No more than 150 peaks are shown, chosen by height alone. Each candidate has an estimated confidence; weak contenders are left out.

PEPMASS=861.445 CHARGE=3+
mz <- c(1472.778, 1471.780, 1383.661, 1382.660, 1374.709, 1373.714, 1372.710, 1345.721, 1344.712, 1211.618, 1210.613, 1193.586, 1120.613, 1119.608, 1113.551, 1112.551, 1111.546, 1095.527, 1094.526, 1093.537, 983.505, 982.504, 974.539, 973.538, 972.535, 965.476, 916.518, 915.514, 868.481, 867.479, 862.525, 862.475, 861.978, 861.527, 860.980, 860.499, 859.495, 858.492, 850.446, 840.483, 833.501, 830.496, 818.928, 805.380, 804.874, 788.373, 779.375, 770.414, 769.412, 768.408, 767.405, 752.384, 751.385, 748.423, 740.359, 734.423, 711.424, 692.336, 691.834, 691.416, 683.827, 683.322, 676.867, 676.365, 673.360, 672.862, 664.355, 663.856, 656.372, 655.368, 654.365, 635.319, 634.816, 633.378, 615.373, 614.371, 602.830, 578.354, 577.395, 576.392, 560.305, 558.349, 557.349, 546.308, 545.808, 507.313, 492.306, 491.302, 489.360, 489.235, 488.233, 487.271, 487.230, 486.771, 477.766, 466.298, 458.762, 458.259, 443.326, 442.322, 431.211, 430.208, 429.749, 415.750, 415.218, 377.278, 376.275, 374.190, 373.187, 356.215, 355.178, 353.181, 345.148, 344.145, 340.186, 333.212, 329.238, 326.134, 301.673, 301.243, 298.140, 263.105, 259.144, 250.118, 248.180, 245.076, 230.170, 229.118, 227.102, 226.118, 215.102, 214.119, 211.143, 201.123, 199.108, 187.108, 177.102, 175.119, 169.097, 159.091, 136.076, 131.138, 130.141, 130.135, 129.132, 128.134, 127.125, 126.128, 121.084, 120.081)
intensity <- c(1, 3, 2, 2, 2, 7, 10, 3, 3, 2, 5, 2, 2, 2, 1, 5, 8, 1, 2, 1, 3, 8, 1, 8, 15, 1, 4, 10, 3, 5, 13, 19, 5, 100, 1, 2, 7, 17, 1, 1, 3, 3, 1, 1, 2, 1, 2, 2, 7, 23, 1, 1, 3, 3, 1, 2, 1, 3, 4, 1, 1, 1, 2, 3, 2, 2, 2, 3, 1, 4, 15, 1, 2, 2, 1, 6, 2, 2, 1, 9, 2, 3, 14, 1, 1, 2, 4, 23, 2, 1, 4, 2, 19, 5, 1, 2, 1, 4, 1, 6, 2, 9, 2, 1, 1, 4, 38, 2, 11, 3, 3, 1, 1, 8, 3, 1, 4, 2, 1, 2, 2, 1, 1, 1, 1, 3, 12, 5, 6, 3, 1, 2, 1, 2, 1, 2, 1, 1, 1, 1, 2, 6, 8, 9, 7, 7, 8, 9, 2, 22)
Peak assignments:
y1 +K(tmt)	376.275
y2 +D	491.302
y3 +Y	654.365
y4 +N	768.408
y5 +V	867.479
y6 +D	982.504
y7 +E	1111.546
y8 +V	1210.613
b1 +(tmt)-V	329.238
b2 +I	442.322
b3 +D	557.349
b4 +G	614.371
b5 +P	711.424
b6 +F	858.492
b7 +G	915.514
b8 +G	972.535
b9 +F	1119.608
b12 +N(-nh3)GV	1372.710
b13 +V	1471.780
y4-NH3	751.385
y5-NH3	850.446
y6-NH3	965.476
y7-H2O	1093.537
y7-NH3	1094.526
y8-NH3	1193.586
b6-H2O	840.483
a1	301.243
a6	830.496
a12	1344.712
internal-DV-CO	187.108
internal-ID-CO	201.123
internal-VN	214.119
internal-DV	215.102
internal-ID	229.118
internal-ED	245.076
internal-VED-H2O	326.134
internal-VED	344.145
internal-N(-nh3)GVV	353.181
immonium F	120.081
immonium Y	136.076
whole tag	230.170
tag reporter	126.128
tag reporter	127.125
tag reporter	128.134
tag reporter	129.132
tag reporter	130.135
tag reporter	130.141
tag reporter	131.138
immonium F M+1	121.084
internal-VED M+1	345.148
y1 M+1	377.278
b2 M+1	443.326
y2 M+1	492.306
b3 M+1	558.349
b4 M+1	615.373
y3 M+1	655.368
y3 M+2	656.372
y4-NH3 M+1	752.384
y4 M+1	769.412
y4 M+2	770.414
b6 M+1	859.495
b6 M+2	860.499
y5 M+1	868.481
b7 M+1	916.518
b8 M+1	973.538
b8 M+2	974.539
y6 M+1	983.505
y7-NH3 M+1	1095.527
y7 M+1	1112.551
y7 M+2	1113.551
b9 M+1	1120.613
y8 M+1	1211.618
a12 M+1	1345.721
b12 M+1	1373.714
b12 M+2	1374.709
b13 M+1	1472.778
Proposed peptide: (tmt)-VIDGPFGGFN(-nh3)GVVEDVNYDK(tmt), probability 70%; none of these, probability 30%

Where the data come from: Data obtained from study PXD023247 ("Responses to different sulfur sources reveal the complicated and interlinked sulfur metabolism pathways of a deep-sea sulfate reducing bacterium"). Sampled organism(s): Oceanidesulfovibrio marinus. Conditions of this sample: run type: fraction series; strain: CS1; material: cells. The digesting enzyme was trypsin. The instrument was Q Exactive Plus, and the fragmentation method was HCD.